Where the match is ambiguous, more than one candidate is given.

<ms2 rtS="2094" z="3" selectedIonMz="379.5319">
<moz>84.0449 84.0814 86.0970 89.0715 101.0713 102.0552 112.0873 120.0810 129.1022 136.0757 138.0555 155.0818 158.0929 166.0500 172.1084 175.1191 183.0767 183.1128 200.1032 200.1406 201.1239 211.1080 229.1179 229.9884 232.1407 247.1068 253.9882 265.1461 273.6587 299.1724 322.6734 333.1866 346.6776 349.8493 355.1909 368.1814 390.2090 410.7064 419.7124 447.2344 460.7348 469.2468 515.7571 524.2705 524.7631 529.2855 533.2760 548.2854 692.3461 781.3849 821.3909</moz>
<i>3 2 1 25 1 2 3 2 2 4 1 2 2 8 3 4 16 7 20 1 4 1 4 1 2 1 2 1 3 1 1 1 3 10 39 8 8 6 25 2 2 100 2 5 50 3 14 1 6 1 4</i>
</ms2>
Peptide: AQVEYRGTGR - confident, 99%
Matched intensity: 81%; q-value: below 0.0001; Observed mass: 1135.574 Da
Assigned peaks: 84.04 [imm E-H2O], 101.07 [imm Q], 102.06 [imm E], 112.09 [imm R-NH3], 136.08 [imm Y], 158.09 [y1-NH3+], 172.11 [a2+], 175.12 [y1+], 183.08 [b2-NH3+], 200.10 [b2+], 201.12 [internal-VE-CO], 211.11 [internal-VE-H2O], 229.12 [internal-VE], 232.14 [y2+], 265.15 [y5-NH3++], 273.66 [y5++], 299.17 [b3+], 333.19 [y3+], 346.68 [y6-NH3++], 355.19 [y6++], 390.21 [y4+], 410.71 [y7-H2O++], 419.71 [y7++], 460.73 [y8-NH3++], 469.25 [y8++], 524.27 [y9-H2O++], 524.76 [y9-NH3++], 529.29 [y5-NH3+], 533.28 [y9++], 548.29 [internal-VEYR], 692.35 [y6-NH3+], 821.39 [y7-NH3+]

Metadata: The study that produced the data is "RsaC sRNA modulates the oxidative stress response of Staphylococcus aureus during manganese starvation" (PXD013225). The sample is from Staphylococcus aureus. Conditions of this sample: material: cytoplasmic proteins; method: label-free nanoLC-MS/MS. Proteins were proteolysed with trypsin.